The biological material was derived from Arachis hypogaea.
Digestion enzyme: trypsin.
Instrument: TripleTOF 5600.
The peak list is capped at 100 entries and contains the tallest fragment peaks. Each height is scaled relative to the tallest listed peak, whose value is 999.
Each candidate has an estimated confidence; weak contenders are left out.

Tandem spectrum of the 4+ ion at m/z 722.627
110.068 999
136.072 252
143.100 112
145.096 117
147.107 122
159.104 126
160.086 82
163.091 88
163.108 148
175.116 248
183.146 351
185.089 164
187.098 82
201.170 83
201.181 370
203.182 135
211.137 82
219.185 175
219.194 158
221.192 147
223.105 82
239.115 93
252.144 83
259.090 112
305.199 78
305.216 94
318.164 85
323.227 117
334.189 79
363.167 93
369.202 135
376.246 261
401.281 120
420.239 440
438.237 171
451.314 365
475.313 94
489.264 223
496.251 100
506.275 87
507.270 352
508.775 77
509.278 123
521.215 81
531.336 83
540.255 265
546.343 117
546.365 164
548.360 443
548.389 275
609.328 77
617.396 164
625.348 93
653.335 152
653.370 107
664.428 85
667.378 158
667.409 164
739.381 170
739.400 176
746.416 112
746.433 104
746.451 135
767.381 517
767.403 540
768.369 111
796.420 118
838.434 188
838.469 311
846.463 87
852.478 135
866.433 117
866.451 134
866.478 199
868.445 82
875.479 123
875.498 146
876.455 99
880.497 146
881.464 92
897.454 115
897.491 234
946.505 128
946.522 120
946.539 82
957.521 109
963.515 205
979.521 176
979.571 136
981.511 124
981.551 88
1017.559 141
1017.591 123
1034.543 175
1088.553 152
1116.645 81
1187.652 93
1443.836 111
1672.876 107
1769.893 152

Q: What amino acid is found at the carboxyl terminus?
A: R (arginine).

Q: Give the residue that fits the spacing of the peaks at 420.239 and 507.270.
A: Gap of 87.031 observed, consistent with residue mass 87.032 for serine (S).

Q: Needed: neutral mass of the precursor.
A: It comes to 2886.479 Da, via (m/z − 1.00728) × 4.

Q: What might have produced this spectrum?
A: [iTRAQ8plex]-DSPYLTHPIFNTYHTEHELLR
Reliability: 99%

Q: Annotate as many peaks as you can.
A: 110.068 immonium H, 175.116 y1, 401.281 y3, 420.239 b1, 489.264 b2-H2O, 507.270 b2, 508.775 y8-H2O^2+, 667.378 y5, 767.381 b4, 796.420 y6, 876.455 y14-H2O^2+, 897.491 y7, 963.515 b6-H2O, 981.511 b6, 1034.543 y8, 1672.876 y13, 1769.893 y14